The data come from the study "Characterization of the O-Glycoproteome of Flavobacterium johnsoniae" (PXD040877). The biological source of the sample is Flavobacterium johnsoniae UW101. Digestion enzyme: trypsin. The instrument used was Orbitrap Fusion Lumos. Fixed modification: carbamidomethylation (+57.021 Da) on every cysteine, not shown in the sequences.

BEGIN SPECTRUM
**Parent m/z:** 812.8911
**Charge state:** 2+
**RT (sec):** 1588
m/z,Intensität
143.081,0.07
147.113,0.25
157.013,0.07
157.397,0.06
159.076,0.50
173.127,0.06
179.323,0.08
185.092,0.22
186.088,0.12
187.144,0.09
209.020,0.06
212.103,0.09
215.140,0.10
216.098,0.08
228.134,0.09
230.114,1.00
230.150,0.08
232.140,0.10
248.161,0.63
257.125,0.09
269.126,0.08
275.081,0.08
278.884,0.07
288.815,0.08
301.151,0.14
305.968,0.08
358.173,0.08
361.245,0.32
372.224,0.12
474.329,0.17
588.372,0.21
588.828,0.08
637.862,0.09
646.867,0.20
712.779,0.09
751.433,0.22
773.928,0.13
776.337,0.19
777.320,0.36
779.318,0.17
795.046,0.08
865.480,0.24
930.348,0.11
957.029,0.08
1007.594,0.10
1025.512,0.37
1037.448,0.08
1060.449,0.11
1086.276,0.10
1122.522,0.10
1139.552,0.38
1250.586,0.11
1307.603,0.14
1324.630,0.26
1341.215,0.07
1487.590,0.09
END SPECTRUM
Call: SAAAGQNCNYNLITK (confidence 0.99)
Mods: only the fixed ones; Chemical formula: C67H109N21O24S; Intensity explained: 64%; Bond coverage: 13 of 14; Source protein: Uncharacterized protein (Fjoh_3246, A5FEV3); Residues: 1341-1355
Interpreted peaks: 230.114 -> b(3); 248.161 -> y(2); 159.076 -> b(2); 1139.552 -> y(9); 1025.512 -> y(8); 361.245 -> y(3); 1324.630 -> y(11); 147.113 -> y(1); 865.480 -> y(7); 751.433 -> y(6); 588.372 -> y(5); 474.329 -> y(4); 301.151 -> b(4); 1307.603 -> y(11)-NH3; 186.088 -> int GQ; 1250.586 -> y(10)-NH3; 1122.522 -> y(9)-NH3; 215.140 -> int IT; 228.134 -> int NL; 212.103 -> b(3)-H2O; 187.144 -> int IT-CO; 257.125 -> int AGQ; 358.173 -> b(5); 275.081 -> int NC; 230.150 -> y(2)-H2O; 143.081 -> int AA